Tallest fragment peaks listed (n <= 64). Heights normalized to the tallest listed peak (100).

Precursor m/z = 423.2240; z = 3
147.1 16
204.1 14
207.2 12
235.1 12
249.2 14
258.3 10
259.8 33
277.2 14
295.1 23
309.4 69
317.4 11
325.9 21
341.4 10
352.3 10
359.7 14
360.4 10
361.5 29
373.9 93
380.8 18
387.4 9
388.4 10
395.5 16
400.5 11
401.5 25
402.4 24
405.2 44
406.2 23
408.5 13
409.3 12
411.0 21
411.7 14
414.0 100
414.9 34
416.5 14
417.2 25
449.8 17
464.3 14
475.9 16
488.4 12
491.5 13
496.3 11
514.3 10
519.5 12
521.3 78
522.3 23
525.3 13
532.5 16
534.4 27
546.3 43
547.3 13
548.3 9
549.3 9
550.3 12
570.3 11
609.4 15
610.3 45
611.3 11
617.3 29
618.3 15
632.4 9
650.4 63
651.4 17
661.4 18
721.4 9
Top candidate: M(+15.99)REIAEGFLGK isolated at M+1
Conf.: strong, 85%
Close rivals: TKTQSADEFLK (very weak, 10%)
Intensity explained: 44%
Cleavages seen: 7 of 10
Measured neutral mass: 1266.650 Da (M+1 peak)
Stretches of unproven order: M1-I4
Interpreted peaks (first sequence): 147.1: y1, 204.1: y2, 464.3: y4, 521.3: y5, 650.4: y6, 325.9: y6++, 721.4: y7, 361.5: y7++, 546.3: b4, 617.3: b5, 309.4: b5++, 373.9: b6++, 475.9: b8++, 532.5: b9++, 405.2: a3, 522.3: y5 13C, 547.3: b4 13C, 618.3: b5 13C, 651.4: y6 13C

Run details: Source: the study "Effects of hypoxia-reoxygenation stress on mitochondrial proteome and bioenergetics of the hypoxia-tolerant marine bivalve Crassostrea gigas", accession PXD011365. Biological source: Magallana gigas. Sample details: material: gill mitochondria; extract: phosphoprotein-enriched mitochondrial proteins. Protease: trypsin. Fragments were measured at unit resolution, so match them within 0.5 m/z.